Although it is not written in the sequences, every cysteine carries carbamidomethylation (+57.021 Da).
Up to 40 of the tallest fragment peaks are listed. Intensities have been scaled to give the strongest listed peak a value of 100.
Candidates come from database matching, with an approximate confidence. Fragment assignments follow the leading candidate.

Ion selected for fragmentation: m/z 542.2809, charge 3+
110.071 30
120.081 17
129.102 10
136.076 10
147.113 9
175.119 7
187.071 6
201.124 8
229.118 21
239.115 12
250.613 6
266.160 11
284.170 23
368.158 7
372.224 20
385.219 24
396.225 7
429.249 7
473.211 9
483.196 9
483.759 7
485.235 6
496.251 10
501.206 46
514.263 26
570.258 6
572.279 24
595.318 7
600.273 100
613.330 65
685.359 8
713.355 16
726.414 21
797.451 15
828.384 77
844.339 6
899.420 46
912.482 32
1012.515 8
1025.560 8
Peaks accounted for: 147.11 is y_1; 284.17 is y_2; 385.22 is y_3; 514.26 is y_4; 613.33 is y_5; 726.41 is y_6; 797.45 is y_7; 912.48 is y_8; 1025.56 is y_9; 501.21 is b_4; 600.27 is b_5; 713.36 is b_6; 828.38 is b_7; 899.42 is b_8; 1012.52 is b_9; 129.10 is y_1-H2O; 266.16 is y_2-H2O; 496.25 is y_4-H2O; 595.32 is y_5-H2O; 483.20 is b_4-H2O; 473.21 is a_4; 572.28 is a_5; 685.36 is a_6; 187.07 is DA internal; 201.12 is ID-CO internal; 229.12 is ID internal; 239.12 is TH internal; 368.16 is ETH internal; 110.07 is imm. H
Call: [Formyl]-DRNSVIDAIVETHK
Certainty: 0.90
PTMs: formylation on the N-terminus; Formula: C68H113N21O25; Precursor mass error: -0.5 ppm; Matched intensity: 87%; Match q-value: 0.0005; Measured neutral mass: 1623.821 Da; Order not fixed by the main ion series: D1-S4

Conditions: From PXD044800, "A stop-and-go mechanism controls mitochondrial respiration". The origin of the sample is Saccharomyces cerevisiae. Proteolysis was carried out with trypsin. Which instrument? Orbitrap Exploris 480.